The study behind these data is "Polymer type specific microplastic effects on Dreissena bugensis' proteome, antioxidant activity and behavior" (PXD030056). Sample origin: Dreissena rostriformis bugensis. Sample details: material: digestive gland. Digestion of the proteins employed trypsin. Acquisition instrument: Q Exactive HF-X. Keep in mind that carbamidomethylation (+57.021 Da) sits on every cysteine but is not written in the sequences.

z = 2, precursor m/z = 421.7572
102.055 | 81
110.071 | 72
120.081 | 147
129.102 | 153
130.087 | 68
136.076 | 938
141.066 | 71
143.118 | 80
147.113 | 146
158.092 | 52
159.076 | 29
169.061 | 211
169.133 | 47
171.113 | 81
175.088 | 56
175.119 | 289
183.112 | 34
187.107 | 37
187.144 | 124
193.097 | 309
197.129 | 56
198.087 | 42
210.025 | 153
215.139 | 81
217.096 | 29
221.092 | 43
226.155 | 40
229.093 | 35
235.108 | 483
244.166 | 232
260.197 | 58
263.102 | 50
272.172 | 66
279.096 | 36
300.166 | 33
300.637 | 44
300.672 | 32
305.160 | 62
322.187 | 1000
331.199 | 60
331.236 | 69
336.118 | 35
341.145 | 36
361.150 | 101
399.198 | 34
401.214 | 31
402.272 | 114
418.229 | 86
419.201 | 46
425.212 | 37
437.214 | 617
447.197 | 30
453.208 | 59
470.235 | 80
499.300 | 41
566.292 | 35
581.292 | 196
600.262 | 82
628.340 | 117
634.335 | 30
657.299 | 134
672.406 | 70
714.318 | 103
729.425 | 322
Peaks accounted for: y8 729.425, y1-18 129.102, y1 147.113, y4 402.272, b2 171.113, a2 143.118, y7 672.406, y3 331.236, y1-17 130.087, y2 260.197, b7-17 566.292
Top candidate: LGGNVAALK (90%)
Modified residues: none; Formula: C37H67N11O11; Theoretical neutral mass: 841.5022 Da; Precursor error: -2.7 ppm; Bonds covered: 6 of 8; Protein match: N-acetylneuraminate lyase (DPMN_169901, A0A9D4IDS4); Position in protein: 269-277; Peptide ends: one end was not made by the enzyme; Residues whose order the peaks leave open: G3-V5